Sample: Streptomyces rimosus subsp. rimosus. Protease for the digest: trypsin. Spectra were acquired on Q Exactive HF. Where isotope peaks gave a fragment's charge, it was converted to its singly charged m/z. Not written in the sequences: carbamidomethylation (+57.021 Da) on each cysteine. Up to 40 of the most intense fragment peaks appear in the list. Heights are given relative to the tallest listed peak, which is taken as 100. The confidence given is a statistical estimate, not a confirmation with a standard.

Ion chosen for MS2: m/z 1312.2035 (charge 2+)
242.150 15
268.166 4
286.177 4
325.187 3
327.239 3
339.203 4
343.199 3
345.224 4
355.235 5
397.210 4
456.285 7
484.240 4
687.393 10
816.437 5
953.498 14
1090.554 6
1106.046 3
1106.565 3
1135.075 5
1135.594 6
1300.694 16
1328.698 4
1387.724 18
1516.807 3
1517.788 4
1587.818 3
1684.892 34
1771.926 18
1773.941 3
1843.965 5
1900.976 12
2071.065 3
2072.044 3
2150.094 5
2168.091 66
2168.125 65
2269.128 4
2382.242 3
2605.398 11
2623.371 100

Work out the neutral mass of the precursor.
Taking the proton mass 1.00728 off the m/z and then multiplying by 2 gives 2622.392 Da.

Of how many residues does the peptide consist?
The peptide is 25 residues long.

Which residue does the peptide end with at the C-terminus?
Arginine, written R.

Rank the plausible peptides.
AVALTPGLESPTVSPLHHEGWVAVR, 99%

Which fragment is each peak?
b3 at 242.15, internal PGL at 268.17, internal ALT at 286.18, a4 at 327.24, y3 at 345.22, b4 at 355.24, internal PGLE at 397.21, b5 at 456.29, internal PGLES at 484.24, y6 at 687.39, y7 at 816.44, y8 at 953.50, y9 at 1090.55, y21 2+ at 1135.08, y11 at 1300.69, y12 at 1387.72, y14 at 1587.82, y15 at 1684.89, y16 at 1771.93, y17 at 1900.98, y19 at 2071.07, y20-H2O at 2150.09, y20 at 2168.13, y22 at 2382.24

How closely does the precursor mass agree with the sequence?
m/z (calc) = 1312.2032; error = +0.2 ppm.